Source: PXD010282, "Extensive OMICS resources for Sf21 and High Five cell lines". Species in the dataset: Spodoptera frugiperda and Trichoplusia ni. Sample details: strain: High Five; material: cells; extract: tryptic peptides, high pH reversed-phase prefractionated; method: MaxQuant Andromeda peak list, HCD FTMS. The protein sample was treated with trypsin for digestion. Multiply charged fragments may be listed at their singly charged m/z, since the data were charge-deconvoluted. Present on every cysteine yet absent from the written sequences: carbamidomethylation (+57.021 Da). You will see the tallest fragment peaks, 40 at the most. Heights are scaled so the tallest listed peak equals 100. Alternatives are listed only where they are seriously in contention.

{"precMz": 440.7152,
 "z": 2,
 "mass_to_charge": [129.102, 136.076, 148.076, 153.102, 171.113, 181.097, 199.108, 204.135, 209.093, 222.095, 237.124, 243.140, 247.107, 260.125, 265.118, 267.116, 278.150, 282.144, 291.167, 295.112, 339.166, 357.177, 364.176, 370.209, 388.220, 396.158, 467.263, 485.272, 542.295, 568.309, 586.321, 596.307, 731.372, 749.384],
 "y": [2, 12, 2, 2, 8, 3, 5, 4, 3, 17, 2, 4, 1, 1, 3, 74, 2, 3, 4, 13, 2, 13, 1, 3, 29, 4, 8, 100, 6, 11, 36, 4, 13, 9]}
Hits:
1. MYTPPSGK - very high, 99%
PTMs: none
Elemental formula: C39H61N9O12S
Error: -0.2 ppm
Share of listed intensity explained: 87%
Observed mass: 879.416 Da
Order not fixed by the main ion series: G7-K8
Fragment matches:
mz,ion
204.135,y(2)
291.167,y(3)
388.220,y(4)
485.272,y(5)
243.140,y(5)^2
586.321,y(6)
749.384,y(7)
295.112,b(2)
396.158,b(3)
129.102,y(1)-18
370.209,y(4)-18
467.263,y(5)-18
568.309,y(6)-18
731.372,y(7)-18
267.116,a(2)
171.113,internal TP-28
181.097,internal TP-18
199.108,internal TP
237.124,internal YT-28
247.107,internal YT-18
265.118,internal YT
282.144,internal PPS
339.166,internal PPSG
136.076,immonium Y